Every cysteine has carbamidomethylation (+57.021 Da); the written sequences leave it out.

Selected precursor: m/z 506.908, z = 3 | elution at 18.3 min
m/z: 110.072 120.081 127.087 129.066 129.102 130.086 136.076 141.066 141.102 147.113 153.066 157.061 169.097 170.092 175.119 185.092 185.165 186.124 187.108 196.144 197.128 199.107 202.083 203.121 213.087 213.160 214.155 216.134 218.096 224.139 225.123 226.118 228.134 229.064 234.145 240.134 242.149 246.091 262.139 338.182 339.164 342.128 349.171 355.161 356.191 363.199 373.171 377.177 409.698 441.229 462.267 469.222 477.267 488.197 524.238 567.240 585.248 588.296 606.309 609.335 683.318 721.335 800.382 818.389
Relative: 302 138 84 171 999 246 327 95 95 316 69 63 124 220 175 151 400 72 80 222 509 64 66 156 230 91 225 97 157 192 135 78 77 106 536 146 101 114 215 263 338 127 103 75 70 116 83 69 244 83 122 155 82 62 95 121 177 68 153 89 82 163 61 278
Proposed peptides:
* QLNMVDPDEKDSK, 0.99
Modifications: none
Theoretical neutral mass: 1517.7032 Da
Explained intensity: 50%
Backbone bonds with an ion: 9 of 12
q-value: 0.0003
Observed mass: 1517.702 Da
Ions assigned: 129.102 y1-H2O | 130.086 y1-NH3 | 147.113 y1 | 214.155 a2 | 216.134 y2-H2O | 224.139 b2-H2O | 225.123 b2-NH3 | 234.145 y2 | 242.149 b2 | 338.182 b3-H2O | 339.164 b3-NH3 | 342.128 int(PDE) | 349.171 y3 | 355.161 int(DEK-H2O) | 356.191 b3 | 373.171 int(DEK) | 409.698 y7(2+) | 469.222 b4-H2O | 477.267 y4 | 488.197 int(DEKD) | 585.248 int(PDEKD) | 588.296 y5-H2O | 606.309 y5 | 683.318 b6-H2O | 721.335 y6 | 800.382 y7-H2O | 818.389 y7

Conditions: Digestion was done with trypsin. These are HCD spectra.